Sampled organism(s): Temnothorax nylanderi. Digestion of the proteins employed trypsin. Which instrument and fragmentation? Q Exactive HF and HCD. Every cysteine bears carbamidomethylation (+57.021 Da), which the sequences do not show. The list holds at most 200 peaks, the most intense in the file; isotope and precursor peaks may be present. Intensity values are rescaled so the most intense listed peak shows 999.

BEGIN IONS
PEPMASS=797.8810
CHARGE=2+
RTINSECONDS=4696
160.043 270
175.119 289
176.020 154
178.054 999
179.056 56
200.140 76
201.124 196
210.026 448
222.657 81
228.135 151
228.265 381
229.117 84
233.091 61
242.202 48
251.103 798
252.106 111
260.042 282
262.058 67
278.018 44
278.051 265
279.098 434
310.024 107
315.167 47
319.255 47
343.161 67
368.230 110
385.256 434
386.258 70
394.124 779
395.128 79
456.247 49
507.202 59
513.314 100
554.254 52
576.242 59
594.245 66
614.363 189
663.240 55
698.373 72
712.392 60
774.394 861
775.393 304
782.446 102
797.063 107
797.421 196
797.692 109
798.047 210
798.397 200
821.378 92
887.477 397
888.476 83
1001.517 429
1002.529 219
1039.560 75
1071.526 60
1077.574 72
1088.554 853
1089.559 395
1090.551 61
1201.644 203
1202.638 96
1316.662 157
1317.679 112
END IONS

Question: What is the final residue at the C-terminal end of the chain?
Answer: R, that is, arginine.

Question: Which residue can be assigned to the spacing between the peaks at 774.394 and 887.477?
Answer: A gap of 113.083 fits leucine or isoleucine (L/I), residue mass 113.084.

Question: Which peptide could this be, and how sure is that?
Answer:
* DYDLSNICTQPIR	secure, 99%

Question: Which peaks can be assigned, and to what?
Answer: y1 175.119, y3 385.256, y4 513.314, y5 614.363, y6 774.394, y7 887.477, y8 1001.517, y9 1088.554, y10 1201.644, y11 1316.662, b2 279.098, b3 394.124, b5 594.245, y3-NH3 368.230, y9-NH3 1071.526, a2 251.103, NI-CO internal 200.140, LS internal 201.124, NI internal 228.135, DL internal 229.117, LSN internal 315.167, a2 M+1 252.106, y3 M+1 386.258, b3 M+1 395.128, y6 M+1 775.393, y7 M+1 888.476, y8 M+1 1002.529, y9 M+1 1089.559, y10 M+1 1202.638

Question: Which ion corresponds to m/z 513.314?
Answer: At m/z 513.314: y4, corresponding to the last 4 residues (QPIR), charge 1+.

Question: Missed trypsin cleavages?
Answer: Count: 0.

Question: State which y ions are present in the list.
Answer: y1, y3, y4, y5, y6, y7, y8, y9, y10 and y11.